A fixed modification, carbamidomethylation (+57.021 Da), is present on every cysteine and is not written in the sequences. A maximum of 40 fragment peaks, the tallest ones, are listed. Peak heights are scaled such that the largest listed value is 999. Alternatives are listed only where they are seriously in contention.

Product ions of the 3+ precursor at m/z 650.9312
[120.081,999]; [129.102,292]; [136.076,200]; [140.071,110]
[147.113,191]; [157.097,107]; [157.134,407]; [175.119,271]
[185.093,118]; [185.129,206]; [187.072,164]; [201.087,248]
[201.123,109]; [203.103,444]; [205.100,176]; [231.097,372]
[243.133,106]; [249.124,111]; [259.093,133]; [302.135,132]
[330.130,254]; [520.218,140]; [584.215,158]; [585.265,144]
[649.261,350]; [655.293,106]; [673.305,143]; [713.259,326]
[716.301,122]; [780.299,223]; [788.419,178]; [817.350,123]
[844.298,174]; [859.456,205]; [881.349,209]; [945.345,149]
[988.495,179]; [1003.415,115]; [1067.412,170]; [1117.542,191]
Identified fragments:
175.12: y1 +R
584.22: y4 +M[+15.9949]M[+15.9949]D
713.26: y5 +E
844.30: y6 +M
945.35: y7 +T
231.10: b2 +TE
302.14: b3 +A
673.31: b6 +EEL
520.22: y4-CH4SO
649.26: y5-CH4SO
780.30: y6-CH4SO
881.35: y7-CH4SO
1067.41: y9-CH4SO
655.29: b6-H2O
203.10: a2
330.13: int(EAE)
120.08: Imm-F
Leading candidate: TEAEELFGETMEM[+15.9949]M[+15.9949]DR (secure, 99%)
PTMs: oxidation on M13 and oxidation on M14 | Theoretical neutral mass: 1949.7693 Da | Error: +1.3 ppm | Share of listed intensity explained: 54% | Cleavages seen: 8 of 15 | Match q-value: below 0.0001 | From protein: Laminin subunit beta-3 (LAMB3, Q13751) | Protein positions: 1110-1125 | Measured neutral mass: 1949.772 Da | Order not fixed by the main ion series: T1-E2, E4-L6, F7-E9, M13-D15

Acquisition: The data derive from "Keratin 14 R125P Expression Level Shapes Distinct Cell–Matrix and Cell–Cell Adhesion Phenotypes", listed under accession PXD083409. The sample material stems from Homo sapiens. Experimental condition: material: integrin adhesion complexes from keratinocytes; time: 72 h culture; extract: DTBP-crosslinked integrin adhesion complex isolation, in-gel trypsin digestion. enzyme=trypsin. Recorded on Q Exactive HF.